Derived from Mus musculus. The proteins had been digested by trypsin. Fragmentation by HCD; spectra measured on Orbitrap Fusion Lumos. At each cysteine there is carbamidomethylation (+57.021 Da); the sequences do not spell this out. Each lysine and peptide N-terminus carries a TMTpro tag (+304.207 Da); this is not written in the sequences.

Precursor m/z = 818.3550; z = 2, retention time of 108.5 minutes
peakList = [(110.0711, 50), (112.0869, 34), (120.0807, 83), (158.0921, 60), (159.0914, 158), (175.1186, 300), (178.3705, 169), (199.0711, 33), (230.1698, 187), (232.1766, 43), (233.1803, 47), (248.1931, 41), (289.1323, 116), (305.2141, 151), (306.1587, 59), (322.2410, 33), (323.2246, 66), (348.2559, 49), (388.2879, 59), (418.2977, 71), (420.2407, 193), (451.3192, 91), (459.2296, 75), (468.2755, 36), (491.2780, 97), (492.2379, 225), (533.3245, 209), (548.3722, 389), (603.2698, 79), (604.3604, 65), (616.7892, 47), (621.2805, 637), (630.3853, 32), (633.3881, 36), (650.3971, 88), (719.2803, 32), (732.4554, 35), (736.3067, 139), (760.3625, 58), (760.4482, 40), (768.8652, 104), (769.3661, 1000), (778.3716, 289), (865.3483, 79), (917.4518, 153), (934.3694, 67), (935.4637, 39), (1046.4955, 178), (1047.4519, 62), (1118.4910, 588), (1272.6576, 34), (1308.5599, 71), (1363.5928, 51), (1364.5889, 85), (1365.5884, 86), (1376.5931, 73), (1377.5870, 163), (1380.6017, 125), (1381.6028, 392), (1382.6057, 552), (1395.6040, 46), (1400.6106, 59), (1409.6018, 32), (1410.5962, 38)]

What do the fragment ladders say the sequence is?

A precursor at m/z 818.3550 with charge 2+ means a neutral mass of 1634.695 Da.

y-ion series, C-terminus onward, starting at 19.018 (water plus a proton):
y1 175.1186: +156.1008 = R
y2 306.1587: +131.0401 = M
y3 492.2379: +186.0792 = W
y4 621.2805: +129.0426 = E
y5 736.3067: +115.0262 = D
y6 865.3483: +129.0416 = E
MH+ exceeds the last y ion by 770.35, corresponding to a gap that this step does not resolve

Reading the b ions from the N-terminus, with a proton (1.007) as the start:
b1 420.2407: +419.2334 = D with the terminal +304.21
b2 491.2780: +71.0373 = A
b3 604.3604: +113.0824 = L/I

Across the two ladders, b 604.3604 to the complement of y 865.3483: 167.00 = S(+79.97)

The match is the peptide DALS[+79.9663]EDEWMR. Its calculated mass is 1634.697 Da. Caveat: nothing in these steps tells L from I.

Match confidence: 0.99
Ions assigned:
m/z 112.09: immonium R-NH3
m/z 158.09: y1-NH3
m/z 159.09: immonium W
m/z 175.12: y1
m/z 289.13: y2-NH3
m/z 305.21: tag ion
m/z 306.16: y2
m/z 420.24: b1
m/z 491.28: b2
m/z 492.24: y3
m/z 603.27: y4-H2O
m/z 604.36: b3
m/z 621.28: y4
m/z 719.28: y5-NH3
m/z 736.31: y5
m/z 769.37: parent-H3PO4^2+
m/z 865.35: y6
m/z 917.45: b6-H3PO4
m/z 934.37: y7-H3PO4
m/z 1046.50: b7-H3PO4
m/z 1047.45: y8-H3PO4
m/z 1118.49: y9-H3PO4